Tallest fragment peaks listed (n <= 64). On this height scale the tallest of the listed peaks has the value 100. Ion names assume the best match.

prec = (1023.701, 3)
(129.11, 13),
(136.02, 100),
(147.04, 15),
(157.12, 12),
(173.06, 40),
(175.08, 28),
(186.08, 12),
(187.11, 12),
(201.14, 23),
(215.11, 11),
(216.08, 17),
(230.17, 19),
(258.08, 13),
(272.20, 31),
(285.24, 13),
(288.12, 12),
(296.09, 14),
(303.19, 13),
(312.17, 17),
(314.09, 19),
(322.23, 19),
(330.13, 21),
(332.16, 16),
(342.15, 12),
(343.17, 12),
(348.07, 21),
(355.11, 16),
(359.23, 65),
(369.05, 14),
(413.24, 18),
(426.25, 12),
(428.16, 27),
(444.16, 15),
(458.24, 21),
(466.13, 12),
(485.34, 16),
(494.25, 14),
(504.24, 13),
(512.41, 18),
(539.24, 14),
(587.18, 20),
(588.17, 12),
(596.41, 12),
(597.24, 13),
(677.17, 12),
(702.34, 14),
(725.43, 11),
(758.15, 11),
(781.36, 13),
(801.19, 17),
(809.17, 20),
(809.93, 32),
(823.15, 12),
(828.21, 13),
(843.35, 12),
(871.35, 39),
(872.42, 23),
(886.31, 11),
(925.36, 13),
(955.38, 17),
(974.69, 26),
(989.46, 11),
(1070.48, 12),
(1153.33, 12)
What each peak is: nothing assigned
Putative peptide: unassigned

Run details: This sample is of Mus musculus origin. MS/MS acquired on Orbitrap Fusion Lumos. The fragment scans are low resolution (about ±0.5 m/z).